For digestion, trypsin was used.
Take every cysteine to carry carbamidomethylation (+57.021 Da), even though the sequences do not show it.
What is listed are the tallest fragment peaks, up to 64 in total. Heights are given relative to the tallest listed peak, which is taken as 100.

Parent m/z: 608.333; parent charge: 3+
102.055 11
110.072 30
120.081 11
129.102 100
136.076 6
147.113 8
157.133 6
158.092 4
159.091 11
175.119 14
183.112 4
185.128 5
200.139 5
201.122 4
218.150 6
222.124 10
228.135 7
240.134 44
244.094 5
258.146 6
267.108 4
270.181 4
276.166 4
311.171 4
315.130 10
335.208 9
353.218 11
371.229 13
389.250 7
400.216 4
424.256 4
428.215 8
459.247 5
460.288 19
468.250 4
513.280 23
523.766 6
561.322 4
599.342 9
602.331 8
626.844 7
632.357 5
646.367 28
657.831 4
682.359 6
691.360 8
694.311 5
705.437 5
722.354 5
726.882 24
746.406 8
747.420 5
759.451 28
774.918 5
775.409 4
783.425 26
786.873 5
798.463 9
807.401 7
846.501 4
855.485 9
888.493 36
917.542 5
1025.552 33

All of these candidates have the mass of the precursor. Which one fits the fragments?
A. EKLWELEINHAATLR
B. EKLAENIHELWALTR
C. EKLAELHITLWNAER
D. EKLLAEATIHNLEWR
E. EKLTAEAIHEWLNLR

EKLAENIHELWALTR (B).

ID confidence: confident, 99%
Annotation:
- 102.06: a_1+
- 110.07: immonium H
- 157.13: internal-LA-CO
- 158.09: y_1-NH3+
- 159.09: immonium W
- 175.12: y_1+
- 185.13: internal-LA
- 200.14: internal-NI-CO
- 228.14: internal-NI
- 240.13: b_2-H2O+
- 244.09: internal-EN
- 258.15: b_2+
- 267.11: internal-HE
- 276.17: y_2+
- 315.13: internal-AEN
- 353.22: b_3-H2O+
- 371.23: b_3+
- 389.25: y_3+
- 424.26: b_4-H2O+
- 428.22: internal-LAEN
- 459.25: b_8-H2O++
- 460.29: y_4+
- 468.25: b_8++
- 513.28: y_8++
- 523.77: b_9-H2O++
- 602.33: prec-H2O+++
- 626.84: y_10++
- 646.37: y_5+
- 682.36: b_11++
- 691.36: y_11++
- 726.88: y_12++
- 759.45: y_6+
- 774.92: y_13-NH3++
- 783.43: y_13++
- 888.49: y_7+
- 1025.55: y_8+